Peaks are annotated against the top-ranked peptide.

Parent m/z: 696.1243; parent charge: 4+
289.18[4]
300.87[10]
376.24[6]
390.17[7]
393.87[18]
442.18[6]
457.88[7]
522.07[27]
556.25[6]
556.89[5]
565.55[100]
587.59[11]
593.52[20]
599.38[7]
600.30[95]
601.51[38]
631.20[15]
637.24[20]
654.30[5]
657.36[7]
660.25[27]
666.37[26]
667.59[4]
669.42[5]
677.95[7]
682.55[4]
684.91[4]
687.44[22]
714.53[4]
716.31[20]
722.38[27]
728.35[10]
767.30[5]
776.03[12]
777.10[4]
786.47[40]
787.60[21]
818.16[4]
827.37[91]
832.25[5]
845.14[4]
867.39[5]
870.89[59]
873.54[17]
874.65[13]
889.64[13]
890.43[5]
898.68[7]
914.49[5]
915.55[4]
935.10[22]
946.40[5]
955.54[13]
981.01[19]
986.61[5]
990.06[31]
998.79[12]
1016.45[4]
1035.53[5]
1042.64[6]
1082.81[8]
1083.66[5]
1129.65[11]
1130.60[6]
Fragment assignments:
- 289.18: y3
- 300.87: y6^2+ or b4^2+
- 390.17: y4
- 393.87: y7^2+ or b6^2+
- 522.07: b8^2+
- 565.55: b9^2+
- 600.30: y6
- 714.53: y14^2+
- 776.03: b13^2+
- 786.47: y7 or b6
- 827.37: y16^2+
- 870.89: y17^2+
- 873.54: y8
- 889.64: b16-H2O^2+
- 898.68: b16^2+
- 914.49: b7
- 915.55: b7 M+1
- 986.61: y9
- 998.79: y19^2+ or b18^2+
- 1042.64: b8
- 1129.65: b9
- 1130.60: b9 M+1
ID: [TMT6plex]-IVSAGEQQSPQPVSSALSWPITGGR
Confidence: very high, 99%
Modifications: a TMT 6/10/11-plex tag on the N-terminus
Monoisotopic mass: 2780.4660 Da
Cleavages seen: 10 of 24
Order taken from the database: I1-Q7, P10-Q11, P12-V13, S14-A16, S18-W19, P20-I21, G23-R25

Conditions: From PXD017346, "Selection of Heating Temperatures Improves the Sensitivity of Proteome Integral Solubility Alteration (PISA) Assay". The specimen is from Homo sapiens. Sample details: material: cell line lysate. Peptides were produced with trypsin as the protease. Acquisition: CID on Orbitrap Fusion. Fragments were measured at unit resolution, so match them within 0.5 m/z.